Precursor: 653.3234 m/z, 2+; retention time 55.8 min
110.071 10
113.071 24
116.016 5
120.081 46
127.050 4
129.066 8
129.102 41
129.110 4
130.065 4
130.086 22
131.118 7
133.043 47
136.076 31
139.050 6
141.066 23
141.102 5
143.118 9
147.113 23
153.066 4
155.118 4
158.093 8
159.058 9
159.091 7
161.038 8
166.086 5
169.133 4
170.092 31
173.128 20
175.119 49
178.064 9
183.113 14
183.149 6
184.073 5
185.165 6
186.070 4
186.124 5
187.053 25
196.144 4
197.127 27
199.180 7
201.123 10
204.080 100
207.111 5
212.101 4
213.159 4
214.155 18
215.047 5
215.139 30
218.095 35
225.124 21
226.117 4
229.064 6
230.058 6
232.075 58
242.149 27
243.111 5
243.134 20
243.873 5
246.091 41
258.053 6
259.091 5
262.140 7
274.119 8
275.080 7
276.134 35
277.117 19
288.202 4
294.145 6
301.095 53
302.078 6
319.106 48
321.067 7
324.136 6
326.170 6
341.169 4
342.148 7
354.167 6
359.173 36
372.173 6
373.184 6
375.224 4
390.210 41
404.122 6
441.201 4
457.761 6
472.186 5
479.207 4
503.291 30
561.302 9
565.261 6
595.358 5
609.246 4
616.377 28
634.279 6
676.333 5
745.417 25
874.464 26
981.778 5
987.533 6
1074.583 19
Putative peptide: C[Carbamidomethyl]ASLEEILSQR
Estimated confidence: very likely
Elemental formula: C53H92N16O20S; Error: -5.5 ppm; Bond coverage: 8 of 10; Order not fixed by the main ion series: C1-A2, S9-Q10
Labelled peaks:
* 175.119 = y1+
* 390.210 = y3+
* 503.291 = y4+
* 616.377 = y5+
* 745.417 = y6+
* 874.464 = y7+
* 1074.583 = y9+
* 232.075 = b2+
* 319.106 = b3+
* 158.093 = y1-NH3+
* 373.184 = y3-NH3+
* 301.095 = b3-H2O+
* 133.043 = a1+
* 204.080 = a2+
* 354.167 = internal-LEE-H2O
* 372.173 = internal-LEE

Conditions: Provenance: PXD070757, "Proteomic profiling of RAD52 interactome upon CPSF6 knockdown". Derived from Homo sapiens. Conditions of this sample: strain: HEK293T; material: cells; treatment: RAD52-FLAG bait; extract: anti-FLAG immunoprecipitation. The digestion used trypsin. Spectra from Q Exactive, fragmentation method HCD.